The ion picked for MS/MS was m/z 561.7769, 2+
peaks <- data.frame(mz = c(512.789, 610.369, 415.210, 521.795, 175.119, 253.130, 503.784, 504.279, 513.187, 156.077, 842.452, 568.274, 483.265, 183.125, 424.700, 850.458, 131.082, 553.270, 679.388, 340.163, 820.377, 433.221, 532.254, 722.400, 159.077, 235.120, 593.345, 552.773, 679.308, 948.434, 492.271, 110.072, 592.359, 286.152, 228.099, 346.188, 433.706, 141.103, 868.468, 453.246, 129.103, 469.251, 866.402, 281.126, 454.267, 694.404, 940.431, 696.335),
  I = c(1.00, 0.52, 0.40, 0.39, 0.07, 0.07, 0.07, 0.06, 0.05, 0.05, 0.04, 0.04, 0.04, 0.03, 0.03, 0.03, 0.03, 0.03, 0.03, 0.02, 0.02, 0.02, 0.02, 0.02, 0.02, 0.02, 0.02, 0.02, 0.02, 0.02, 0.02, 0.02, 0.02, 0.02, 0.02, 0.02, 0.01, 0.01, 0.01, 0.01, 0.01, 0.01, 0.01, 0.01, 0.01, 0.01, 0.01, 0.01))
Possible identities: unidentified
Measured neutral mass: 1121.539 Da

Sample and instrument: Species listed for the study: Saccharomyces cerevisiae and Homo sapiens. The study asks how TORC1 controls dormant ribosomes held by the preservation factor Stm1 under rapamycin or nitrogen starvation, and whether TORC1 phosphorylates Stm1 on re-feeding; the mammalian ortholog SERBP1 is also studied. Experimental condition: extract: phosphopeptides (Fe(III)-IMAC enrichment). Data acquired on Orbitrap Fusion Lumos.